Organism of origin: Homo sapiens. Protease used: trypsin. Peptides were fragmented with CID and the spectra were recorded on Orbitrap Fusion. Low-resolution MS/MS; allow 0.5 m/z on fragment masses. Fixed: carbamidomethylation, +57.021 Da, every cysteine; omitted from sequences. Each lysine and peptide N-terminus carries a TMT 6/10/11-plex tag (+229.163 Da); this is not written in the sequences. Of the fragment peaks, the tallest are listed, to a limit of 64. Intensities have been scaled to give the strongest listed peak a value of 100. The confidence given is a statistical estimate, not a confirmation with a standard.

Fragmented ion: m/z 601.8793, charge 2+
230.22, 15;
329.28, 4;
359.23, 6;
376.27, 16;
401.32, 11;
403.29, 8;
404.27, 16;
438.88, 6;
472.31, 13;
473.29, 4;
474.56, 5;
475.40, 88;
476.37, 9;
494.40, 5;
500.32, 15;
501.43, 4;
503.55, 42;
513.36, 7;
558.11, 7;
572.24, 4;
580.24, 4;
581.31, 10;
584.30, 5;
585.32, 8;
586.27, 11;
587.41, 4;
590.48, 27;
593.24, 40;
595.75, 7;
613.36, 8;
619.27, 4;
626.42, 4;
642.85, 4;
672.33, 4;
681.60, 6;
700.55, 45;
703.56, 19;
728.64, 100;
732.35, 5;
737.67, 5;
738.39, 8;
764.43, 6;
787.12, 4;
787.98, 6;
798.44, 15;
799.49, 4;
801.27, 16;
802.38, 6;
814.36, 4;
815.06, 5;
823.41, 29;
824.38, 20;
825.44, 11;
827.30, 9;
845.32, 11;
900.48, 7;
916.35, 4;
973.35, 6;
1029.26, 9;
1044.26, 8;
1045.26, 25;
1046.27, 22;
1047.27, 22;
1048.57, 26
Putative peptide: GNVLDVK, probability 99%
Mods: only the fixed ones
Molecular formula: C48[13C]8H97N11[15N]2O15
Monoisotopic mass: 1201.7436 Da
Mass error: +0.4 ppm
Share of listed intensity explained: 40%
Cleavages seen: 5 of 6
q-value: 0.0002
Organism: Homo sapiens
Order taken from the database: G1-N2
Fragment assignments: 359.23 [y1-17], 376.27 [y1], 401.32 [b2], 472.31 [a3], 475.40 [y2], 476.37 [y2 isotope], 500.32 [b3], 501.43 [b3 isotope], 590.48 [y3], 593.24 [p-18^2+], 613.36 [b4], 703.56 [y4], 728.64 [b5]